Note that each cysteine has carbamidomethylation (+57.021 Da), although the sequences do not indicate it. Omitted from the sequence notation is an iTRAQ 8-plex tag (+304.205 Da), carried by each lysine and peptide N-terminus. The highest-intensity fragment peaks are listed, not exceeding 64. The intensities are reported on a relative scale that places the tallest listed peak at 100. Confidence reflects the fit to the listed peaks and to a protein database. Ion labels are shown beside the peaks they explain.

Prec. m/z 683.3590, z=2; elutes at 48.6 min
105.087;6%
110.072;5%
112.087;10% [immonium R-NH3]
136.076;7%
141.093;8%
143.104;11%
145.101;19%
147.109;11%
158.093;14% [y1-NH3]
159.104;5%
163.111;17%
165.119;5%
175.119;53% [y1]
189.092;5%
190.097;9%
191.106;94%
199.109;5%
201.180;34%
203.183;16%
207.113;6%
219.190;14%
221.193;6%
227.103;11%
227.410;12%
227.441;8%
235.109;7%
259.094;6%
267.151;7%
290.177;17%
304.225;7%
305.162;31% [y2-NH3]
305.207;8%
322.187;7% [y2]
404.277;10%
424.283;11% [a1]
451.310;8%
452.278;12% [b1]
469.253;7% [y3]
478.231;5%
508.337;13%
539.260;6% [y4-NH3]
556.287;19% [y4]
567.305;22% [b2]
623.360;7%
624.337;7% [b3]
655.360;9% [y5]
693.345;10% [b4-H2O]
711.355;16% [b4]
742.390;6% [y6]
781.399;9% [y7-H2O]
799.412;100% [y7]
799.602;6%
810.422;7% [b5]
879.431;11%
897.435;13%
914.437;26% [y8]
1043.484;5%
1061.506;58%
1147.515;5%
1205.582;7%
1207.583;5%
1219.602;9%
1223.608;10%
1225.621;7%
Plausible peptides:
* FN(deam)GSVSFFR [near certain]
Molecular formula: C57[13C]7H92N15[15N]O17; Matched intensity: 41%; Measured neutral mass: 1364.703 Da; Residues the ladder does not order: none

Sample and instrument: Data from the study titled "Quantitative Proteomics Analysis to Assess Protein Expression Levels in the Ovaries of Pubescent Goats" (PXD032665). The sample comes from Capra hircus. Experimental condition: strain: Anhui white goat; material: ovary; itraq mix: prepubertal and pubertal ovaries. The protein sample was treated with trypsin for digestion. Measurements were performed with Q Exactive HF as the instrument.